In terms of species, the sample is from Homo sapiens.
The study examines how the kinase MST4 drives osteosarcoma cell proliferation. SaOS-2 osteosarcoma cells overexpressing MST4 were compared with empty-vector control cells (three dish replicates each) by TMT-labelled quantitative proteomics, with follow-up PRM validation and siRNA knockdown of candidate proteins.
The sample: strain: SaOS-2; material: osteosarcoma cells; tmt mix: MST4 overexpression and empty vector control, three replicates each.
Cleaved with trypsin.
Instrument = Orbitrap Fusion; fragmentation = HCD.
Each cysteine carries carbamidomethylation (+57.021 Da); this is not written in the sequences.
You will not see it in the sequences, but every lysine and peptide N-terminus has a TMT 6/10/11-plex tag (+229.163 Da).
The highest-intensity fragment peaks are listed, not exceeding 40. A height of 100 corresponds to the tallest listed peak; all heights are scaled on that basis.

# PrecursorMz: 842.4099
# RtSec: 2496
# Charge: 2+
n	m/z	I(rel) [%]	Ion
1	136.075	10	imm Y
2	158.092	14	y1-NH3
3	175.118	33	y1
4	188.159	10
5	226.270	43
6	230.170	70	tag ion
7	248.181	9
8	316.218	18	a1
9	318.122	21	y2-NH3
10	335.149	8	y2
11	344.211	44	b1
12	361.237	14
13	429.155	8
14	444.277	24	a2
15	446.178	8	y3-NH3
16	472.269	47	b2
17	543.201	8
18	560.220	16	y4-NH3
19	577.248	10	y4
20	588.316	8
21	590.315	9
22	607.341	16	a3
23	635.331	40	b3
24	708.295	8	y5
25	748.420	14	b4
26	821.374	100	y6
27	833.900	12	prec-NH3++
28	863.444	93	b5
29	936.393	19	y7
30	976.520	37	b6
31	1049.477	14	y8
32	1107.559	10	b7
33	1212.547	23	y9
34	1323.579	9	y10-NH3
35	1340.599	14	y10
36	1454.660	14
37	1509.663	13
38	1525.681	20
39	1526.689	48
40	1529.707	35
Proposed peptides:
#1 NQYIDLMNQCR (near certain)
PTMs: only the fixed ones; Elemental formula: C67[13C]4H115N20[15N]O22S2; Calculated mass: 1682.8072 Da; Precursor error: -1.1 ppm; Intensity explained: 75%; Backbone bonds with an ion: 9 of 10; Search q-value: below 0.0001; Protein's organism: Homo sapiens; Neutral mass: 1682.805 Da